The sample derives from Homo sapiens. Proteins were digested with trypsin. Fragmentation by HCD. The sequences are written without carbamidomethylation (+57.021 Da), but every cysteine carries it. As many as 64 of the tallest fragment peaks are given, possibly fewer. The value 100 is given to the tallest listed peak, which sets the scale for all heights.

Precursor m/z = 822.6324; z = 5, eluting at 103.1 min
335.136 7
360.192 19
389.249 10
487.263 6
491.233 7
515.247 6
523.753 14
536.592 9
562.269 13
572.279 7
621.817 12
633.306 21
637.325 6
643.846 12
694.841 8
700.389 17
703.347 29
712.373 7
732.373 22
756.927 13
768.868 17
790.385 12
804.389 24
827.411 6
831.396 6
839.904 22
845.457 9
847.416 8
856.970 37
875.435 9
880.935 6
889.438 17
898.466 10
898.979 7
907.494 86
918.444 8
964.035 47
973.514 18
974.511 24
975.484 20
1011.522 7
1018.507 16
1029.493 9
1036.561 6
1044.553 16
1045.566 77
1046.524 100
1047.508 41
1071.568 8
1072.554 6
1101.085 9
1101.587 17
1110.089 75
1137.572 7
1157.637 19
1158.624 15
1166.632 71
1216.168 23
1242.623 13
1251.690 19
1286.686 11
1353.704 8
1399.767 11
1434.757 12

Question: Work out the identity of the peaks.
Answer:
- y3 +NKK, 389.249
- y9, 973.514
- y9^2+, 487.263
- y10 +A, 1044.553
- y11 +L, 1157.637
- y12 +E, 1286.686
- y12^2+, 643.846
- y13 +L, 1399.767
- y13^2+, 700.389
- y14^2+ +I, 756.927
- y16^2+ +AE, 856.970
- y17^2+ +T, 907.494
- y18^2+ +L, 964.035
- y19^2+ +Y, 1045.566
- y20^2+ +E, 1110.089
- y21^2+ +L, 1166.632
- y22^2+ +V, 1216.168
- y23^2+ +A, 1251.690
- b3 +GNY, 335.136
- b7, 790.385
- b8 +G, 847.416
- b9 +A, 918.444
- b11^2+ +GA, 523.753
- b12^2+ +P, 572.279
- b13 +V, 1242.623
- b13^2+, 621.817
- b14^2+ +Y, 703.347
- b15^2+ +M, 768.868
- b16^2+ +A, 804.389
- b17^2+ +A, 839.904
- b18^2+ +V, 889.438
- y17-17^2+, 898.979
- y19-18^2+, 1036.561
- y20-18^2+, 1101.085
- y20-17^2+, 1101.587
- b11-17^2+, 515.247
- b14-17^2+, 694.841
- b17-17^2+, 831.396
- b18-17^2+, 880.935
- int PVY, 360.192
- int PVYM, 491.233
- int PVYMA, 562.269
- int PVYMAA, 633.306

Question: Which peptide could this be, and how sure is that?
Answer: GNYAERVGAGAPVYMAAVLEYLTAEILELAGNAARDNKK
How sure: confident, 99%

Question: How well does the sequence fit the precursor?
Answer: m/z calculated: 822.6283. Resulting error: +5.0 ppm.

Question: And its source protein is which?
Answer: Histone H2A type 2-A (H2AC18, Q6FI13), residues 38 to 76; number of other genes with the same peptide: 1.

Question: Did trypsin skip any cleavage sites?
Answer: n = 3; after R6, R35 and K38.